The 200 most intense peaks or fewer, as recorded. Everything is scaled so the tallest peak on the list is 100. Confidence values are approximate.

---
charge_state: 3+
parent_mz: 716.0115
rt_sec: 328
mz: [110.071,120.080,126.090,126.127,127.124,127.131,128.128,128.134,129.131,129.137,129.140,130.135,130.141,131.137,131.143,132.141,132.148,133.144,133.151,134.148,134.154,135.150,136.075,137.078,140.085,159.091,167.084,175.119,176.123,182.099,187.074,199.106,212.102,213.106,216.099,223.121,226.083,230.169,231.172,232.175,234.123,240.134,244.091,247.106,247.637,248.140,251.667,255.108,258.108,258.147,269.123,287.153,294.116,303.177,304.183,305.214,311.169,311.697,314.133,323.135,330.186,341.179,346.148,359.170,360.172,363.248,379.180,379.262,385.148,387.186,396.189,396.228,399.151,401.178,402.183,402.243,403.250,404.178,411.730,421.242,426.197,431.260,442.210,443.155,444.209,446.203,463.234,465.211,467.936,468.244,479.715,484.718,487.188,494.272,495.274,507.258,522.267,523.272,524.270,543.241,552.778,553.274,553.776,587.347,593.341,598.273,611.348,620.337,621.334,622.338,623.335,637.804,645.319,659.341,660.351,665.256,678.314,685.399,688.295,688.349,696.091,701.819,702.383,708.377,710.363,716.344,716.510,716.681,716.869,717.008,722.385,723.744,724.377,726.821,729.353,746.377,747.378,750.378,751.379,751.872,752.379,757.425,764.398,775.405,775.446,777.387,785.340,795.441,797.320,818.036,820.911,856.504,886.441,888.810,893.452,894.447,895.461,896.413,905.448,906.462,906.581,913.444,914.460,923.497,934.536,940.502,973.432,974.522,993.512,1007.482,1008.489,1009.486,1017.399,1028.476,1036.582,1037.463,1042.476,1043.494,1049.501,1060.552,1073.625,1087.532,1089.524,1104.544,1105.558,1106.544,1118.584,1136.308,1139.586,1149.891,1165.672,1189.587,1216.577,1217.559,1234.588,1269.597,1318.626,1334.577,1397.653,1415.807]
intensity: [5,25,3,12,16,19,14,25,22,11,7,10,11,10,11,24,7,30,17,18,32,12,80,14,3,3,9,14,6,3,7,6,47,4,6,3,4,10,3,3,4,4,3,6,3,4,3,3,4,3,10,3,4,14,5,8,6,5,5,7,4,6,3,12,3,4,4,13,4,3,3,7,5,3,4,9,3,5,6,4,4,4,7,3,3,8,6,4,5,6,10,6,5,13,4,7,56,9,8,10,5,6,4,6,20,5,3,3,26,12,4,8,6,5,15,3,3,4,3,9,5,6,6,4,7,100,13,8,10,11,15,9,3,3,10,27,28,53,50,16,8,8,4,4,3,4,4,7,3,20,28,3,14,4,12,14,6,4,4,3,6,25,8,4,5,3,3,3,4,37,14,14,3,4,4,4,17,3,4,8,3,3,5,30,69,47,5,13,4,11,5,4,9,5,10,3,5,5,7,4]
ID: [+304.2071]-GC[+57.0215]VEYEPNFSQEVQR
Probability: 99%
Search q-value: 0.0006 | Protein match: Glutathione hydrolase 5 proenzyme (GGT5, P36269) | Organism: Homo sapiens | Neutral mass: 2145.013 Da | Order not shown by the fragments: G1-C2, Q11-E12
Annotated peaks: {"175.12": "y1", "303.18": "y2", "402.24": "y3", "659.34": "y5", "746.38": "y6", "893.45": "y7", "1007.48": "y8", "1104.54": "y9", "552.78": "y9 2+", "522.27": "b2", "621.33": "b3", "750.38": "b4", "913.44": "b5", "1042.48": "b6", "729.35": "y6-NH3", "1087.53": "y9-NH3", "1216.58": "y10-NH3", "494.27": "a2", "593.34": "a3", "722.39": "a4", "359.17": "int. PNF", "444.21": "int. SQEV", "446.20": "int. PNFS", "120.08": "immonium F", "136.08": "immonium Y", "305.21": "whole tag", "126.13": "reporter", "127.12": "reporter", "127.13": "reporter", "128.13": "reporter", "128.13": "reporter", "129.13": "reporter", "129.14": "reporter", "129.14": "reporter", "130.14": "reporter", "130.14": "reporter", "131.14": "reporter", "131.14": "reporter", "132.14": "reporter", "132.15": "reporter", "133.14": "reporter", "133.15": "reporter", "134.15": "reporter", "134.15": "reporter", "135.15": "reporter", "137.08": "immonium Y iso1", "304.18": "y2 iso1", "360.17": "int. PNF iso1", "403.25": "y3 iso1", "495.27": "a2 iso1", "523.27": "b2 iso1", "622.34": "b3 iso1", "751.38": "b4 iso1", "752.38": "b4 iso2", "1008.49": "y8 iso1", "1009.49": "y8 iso2"}

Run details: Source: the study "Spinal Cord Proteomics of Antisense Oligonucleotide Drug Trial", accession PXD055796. Taxonomy: Homo sapiens. Proteolysis was carried out with trypsin. Instrument: Orbitrap Astral (fragmentation by HCD).